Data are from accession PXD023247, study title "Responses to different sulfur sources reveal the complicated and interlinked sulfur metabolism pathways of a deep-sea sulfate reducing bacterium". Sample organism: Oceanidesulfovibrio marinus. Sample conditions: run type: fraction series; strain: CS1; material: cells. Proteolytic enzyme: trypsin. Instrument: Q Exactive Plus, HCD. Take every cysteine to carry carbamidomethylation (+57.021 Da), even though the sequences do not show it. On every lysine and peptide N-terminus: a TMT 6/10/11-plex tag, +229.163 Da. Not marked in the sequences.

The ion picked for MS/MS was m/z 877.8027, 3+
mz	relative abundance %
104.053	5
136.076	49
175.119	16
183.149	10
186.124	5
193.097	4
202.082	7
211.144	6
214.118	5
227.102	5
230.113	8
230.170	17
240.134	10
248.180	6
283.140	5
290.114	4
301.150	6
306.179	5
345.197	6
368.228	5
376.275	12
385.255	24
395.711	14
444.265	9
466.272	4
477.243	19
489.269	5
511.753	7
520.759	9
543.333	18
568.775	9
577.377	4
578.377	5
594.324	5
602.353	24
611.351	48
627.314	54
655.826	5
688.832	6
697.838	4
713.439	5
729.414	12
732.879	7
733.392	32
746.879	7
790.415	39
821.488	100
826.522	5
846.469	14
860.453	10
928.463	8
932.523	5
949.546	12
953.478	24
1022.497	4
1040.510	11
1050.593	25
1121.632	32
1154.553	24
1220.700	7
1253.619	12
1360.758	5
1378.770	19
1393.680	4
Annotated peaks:
mz,ion
175.119,y1
385.255,y3
611.351,y5
306.179,y5++
821.488,y7
949.546,y8
1050.593,y9
1121.632,y10
1220.700,y11
1378.770,y13
489.269,b3
602.353,b4
733.392,b5
790.415,b6
953.478,b7
1040.510,b8
1154.553,b9
1253.619,b10
368.228,y3-NH3
594.324,y5-NH3
932.523,y8-NH3
466.272,y8-H2O++
1360.758,y13-H2O
1022.497,b8-H2O
1393.680,b12-H2O
183.149,int. PI-CO
186.124,int. NV-CO
202.082,int. SN
211.144,int. PI
214.118,int. NV
227.102,int. PE
230.113,int. TQ
283.140,int. SNV-H2O
301.150,int. SNV
104.053,immonium M
136.076,immonium Y
230.170,cleaved tag
Best match: MAGLMGYSNVGTVATQPIPEPIR
ID confidence: 99%
Alternative assignments: none
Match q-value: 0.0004 | Precursor neutral mass: 2630.386 Da | Termini: one end was not made by the enzyme